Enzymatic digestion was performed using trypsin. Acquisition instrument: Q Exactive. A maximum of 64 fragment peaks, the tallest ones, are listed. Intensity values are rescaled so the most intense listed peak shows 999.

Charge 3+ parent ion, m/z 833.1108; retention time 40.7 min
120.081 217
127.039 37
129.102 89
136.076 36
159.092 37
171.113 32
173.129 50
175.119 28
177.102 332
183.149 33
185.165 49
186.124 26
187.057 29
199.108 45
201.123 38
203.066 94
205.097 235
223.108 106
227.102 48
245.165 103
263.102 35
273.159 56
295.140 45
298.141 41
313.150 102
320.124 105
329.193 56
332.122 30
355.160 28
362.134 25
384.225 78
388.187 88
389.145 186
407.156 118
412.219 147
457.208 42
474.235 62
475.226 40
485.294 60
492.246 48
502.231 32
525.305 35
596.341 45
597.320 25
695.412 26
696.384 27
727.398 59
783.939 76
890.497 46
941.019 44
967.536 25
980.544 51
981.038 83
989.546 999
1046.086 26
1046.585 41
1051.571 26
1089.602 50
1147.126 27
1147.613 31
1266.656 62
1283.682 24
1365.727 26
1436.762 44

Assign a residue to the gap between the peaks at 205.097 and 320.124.
The difference is 115.027, which corresponds to aspartate (D), residue mass 115.027.

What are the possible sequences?
1. GFDSIPTNVIAVSQQQVVERGPR (0.99)

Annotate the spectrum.
989.546 → y18^2
177.102 → a2
205.097 → b2
120.081 → imm(F)
389.145 → b4-H2O
412.219 → internal PTNV
407.156 → b4
320.124 → b3
313.150 → internal PTN
203.066 → internal DS
981.038 → y18-NH3^2
783.939 → y14^2
1266.656 → y11-NH3
485.294 → y4
727.398 → y13^2
329.193 → y3
980.544 → y18-H2O^2
173.129 → internal SI-CO
1089.602 → y20^2
890.497 → y16^2
295.140 → internal PTN-H2O
596.341 → internal PTNVIA
199.108 → internal PT
941.019 → y17^2
1436.762 → y13-NH3
1046.585 → y19^2 isotope
201.123 → internal SI
263.102 → internal FD
525.305 → internal PTNVI
502.231 → b5-H2O
171.113 → internal AV
175.119 → y1
1147.126 → y21^2
696.384 → y6-NH3
1365.727 → y12-NH3
1051.571 → y9-NH3
1046.086 → y19^2
1283.682 → y11

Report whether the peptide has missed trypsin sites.
Missed after R20; count 1.

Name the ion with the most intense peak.
m/z 989.546 is labelled y18^2, which refers to the last 18 residues (PTNVIAVSQQQVVERGPR), charge 2+.